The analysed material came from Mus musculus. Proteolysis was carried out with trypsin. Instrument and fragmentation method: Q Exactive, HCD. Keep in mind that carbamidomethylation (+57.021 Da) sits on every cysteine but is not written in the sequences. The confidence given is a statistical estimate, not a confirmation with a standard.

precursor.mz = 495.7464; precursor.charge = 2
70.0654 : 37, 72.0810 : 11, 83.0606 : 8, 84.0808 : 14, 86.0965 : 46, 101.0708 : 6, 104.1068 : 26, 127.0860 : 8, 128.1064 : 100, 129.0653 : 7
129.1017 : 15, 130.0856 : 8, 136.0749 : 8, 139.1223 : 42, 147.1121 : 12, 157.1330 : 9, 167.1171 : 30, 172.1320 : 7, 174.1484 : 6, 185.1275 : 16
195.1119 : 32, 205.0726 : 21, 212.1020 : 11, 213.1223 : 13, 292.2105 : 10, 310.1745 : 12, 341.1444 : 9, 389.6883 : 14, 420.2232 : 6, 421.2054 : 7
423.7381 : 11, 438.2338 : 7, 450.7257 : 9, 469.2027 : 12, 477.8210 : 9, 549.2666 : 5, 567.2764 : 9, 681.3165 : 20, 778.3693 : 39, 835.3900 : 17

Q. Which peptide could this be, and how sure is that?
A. (+42.01)-LGPNEQYK
Match confidence: 0.85

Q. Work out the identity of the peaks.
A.
a1: 128.1064
imm L/I: 86.0965
y6: 778.3693
imm P: 70.0654
b2-H2O: 195.1119
b6: 681.3165
y7: 835.3900
a2: 185.1275
y1-H2O: 129.1017
y6++: 389.6883
imm K-NH3: 84.0808
b2: 213.1223
int. PNEQ: 469.2027
y1: 147.1121
b3: 310.1745
int. PN: 212.1020
int. PNE: 341.1444
y4: 567.2764
imm Y: 136.0749
y1-NH3: 130.0856
y3: 438.2338
y3-NH3: 421.2054
imm Q: 101.0708
y3-H2O: 420.2232
y4-H2O: 549.2666

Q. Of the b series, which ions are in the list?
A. b2, b3 and b6.